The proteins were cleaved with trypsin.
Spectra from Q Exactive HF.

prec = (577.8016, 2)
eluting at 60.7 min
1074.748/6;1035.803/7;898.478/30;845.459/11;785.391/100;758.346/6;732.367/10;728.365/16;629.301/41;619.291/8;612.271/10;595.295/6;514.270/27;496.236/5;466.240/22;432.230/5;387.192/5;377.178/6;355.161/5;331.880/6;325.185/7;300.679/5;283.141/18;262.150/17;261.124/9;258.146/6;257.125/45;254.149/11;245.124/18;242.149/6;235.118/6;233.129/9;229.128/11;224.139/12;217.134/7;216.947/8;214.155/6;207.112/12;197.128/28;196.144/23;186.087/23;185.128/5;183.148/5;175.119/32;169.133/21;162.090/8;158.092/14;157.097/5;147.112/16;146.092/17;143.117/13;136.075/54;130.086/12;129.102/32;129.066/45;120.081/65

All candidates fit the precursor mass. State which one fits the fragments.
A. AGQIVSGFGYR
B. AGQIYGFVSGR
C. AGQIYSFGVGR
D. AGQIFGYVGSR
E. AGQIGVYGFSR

E, namely AGQIGVYGFSR. Per candidate, the matched b and y ions number 5 for A, 5 for B, 5 for C, 6 for D and 9 for E.

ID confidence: 0.99
Annotated peaks: {"y(7)": 785.391, "imm F": 120.081, "imm Y": 136.075, "b(3)": 257.125, "b(2)": 129.066, "y(5)": 629.301, "internal-GV-CO": 129.102, "y(1)": 175.119, "y(8)": 898.478, "internal-GQ": 186.087, "y(4)": 466.240, "y(2)-NH3": 245.124, "y(2)": 262.150, "y(6)": 728.365, "y(1)-NH3": 158.092, "a(3)": 229.128, "y(5)-NH3": 612.271, "internal-QI-CO": 214.155, "internal-QI": 242.149, "internal-GV": 157.097}